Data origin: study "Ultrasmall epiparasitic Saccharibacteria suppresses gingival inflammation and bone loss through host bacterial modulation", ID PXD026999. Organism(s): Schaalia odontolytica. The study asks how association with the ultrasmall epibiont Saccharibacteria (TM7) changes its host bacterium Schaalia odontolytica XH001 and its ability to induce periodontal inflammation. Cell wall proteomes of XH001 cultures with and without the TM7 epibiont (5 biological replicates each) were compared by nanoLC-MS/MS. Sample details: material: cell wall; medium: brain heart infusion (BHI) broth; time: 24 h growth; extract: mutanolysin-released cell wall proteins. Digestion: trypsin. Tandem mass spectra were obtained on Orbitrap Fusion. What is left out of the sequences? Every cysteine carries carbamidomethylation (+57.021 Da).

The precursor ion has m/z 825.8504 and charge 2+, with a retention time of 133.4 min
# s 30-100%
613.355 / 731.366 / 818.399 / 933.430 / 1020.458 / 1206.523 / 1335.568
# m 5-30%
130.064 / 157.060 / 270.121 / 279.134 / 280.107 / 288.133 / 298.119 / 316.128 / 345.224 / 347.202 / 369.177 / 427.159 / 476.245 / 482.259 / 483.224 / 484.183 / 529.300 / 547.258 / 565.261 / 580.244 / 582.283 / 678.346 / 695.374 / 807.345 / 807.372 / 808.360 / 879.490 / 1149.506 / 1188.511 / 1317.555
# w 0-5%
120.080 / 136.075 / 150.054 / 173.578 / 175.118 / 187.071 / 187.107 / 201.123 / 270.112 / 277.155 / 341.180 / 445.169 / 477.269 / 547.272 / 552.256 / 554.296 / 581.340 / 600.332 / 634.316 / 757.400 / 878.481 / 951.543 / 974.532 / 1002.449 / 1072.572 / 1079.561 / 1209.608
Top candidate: EWEGESDSPSAETAR
Confidence: 0.99
Share of listed intensity explained: 64%; Cleavages seen: 11 of 14; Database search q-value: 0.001; Source protein: ATP synthase gamma chain (atpG, A0A0V8RSV2); Protein positions: 137-151; Species: Schaalia odontolytica
Fragment ions: {"y1": 175.118, "int(EG)": 187.071, "a2": 288.133, "b2-H2O": 298.119, "b2": 316.128, "y3": 347.202, "b3-H2O": 427.159, "b3": 445.169, "y4": 476.245, "b4-H2O": 484.183, "y6": 634.316, "y7": 731.366, "y8": 818.399, "y9": 933.430, "y10-H2O": 1002.449, "y10": 1020.458, "y11": 1149.506, "y12-H2O": 1188.511, "y12": 1206.523, "y13-H2O": 1317.555, "y13": 1335.568}